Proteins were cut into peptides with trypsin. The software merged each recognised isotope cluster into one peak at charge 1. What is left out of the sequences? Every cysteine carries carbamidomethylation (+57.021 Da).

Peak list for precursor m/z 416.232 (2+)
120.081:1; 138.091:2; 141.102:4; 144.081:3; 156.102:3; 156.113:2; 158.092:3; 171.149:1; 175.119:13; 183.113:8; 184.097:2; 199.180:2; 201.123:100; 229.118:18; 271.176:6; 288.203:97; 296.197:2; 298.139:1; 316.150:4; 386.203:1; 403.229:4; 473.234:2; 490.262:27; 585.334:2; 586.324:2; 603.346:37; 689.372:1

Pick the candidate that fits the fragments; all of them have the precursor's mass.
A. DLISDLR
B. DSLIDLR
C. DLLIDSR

The answer is A, DLISDLR.

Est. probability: 90%
Close rivals: DILSDLR	5%
Annotated peaks (first sequence): 201.123 a2, 288.203 y2, 603.346 y5, 490.262 y4, 229.118 b2, 175.119 y1, 271.176 y2-NH3, 403.229 y3, 316.150 ISD internal, 158.092 y1-NH3, 473.234 y4-NH3, 586.324 y5-NH3, 585.334 y5-H2O, 386.203 y3-NH3, 298.139 ISD-H2O internal